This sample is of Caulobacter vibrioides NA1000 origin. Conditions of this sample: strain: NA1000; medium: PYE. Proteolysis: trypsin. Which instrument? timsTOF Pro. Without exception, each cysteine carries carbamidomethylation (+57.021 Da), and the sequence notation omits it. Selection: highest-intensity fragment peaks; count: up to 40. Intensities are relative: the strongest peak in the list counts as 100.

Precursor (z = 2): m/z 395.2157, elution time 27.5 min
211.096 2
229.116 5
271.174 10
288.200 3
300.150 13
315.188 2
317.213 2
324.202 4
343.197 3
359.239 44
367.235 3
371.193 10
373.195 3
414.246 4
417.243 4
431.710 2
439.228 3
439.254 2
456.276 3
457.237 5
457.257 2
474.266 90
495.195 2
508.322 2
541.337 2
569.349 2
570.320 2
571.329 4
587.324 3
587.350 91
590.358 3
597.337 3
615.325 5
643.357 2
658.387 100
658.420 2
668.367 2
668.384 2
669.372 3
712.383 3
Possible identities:
* MAIDALR	95%
Modifications: none | Elemental formula: C33H60N10O10S | Error: -5.8 ppm | Share of listed intensity explained: 80% | Bond coverage: 5 of 6 | Neutral mass: 788.417 Da | Stretches of unproven order: L6-R7
Fragment annotation: ID internal = 229.116 | y2-NH3+ = 271.174 | y2+ = 288.200 | y3+ = 359.239 | AIDA internal = 371.193 | y4-NH3+ = 457.237 | y4+ = 474.266 | y5-NH3+ = 570.320 | y5+ = 587.350 | y6+ = 658.387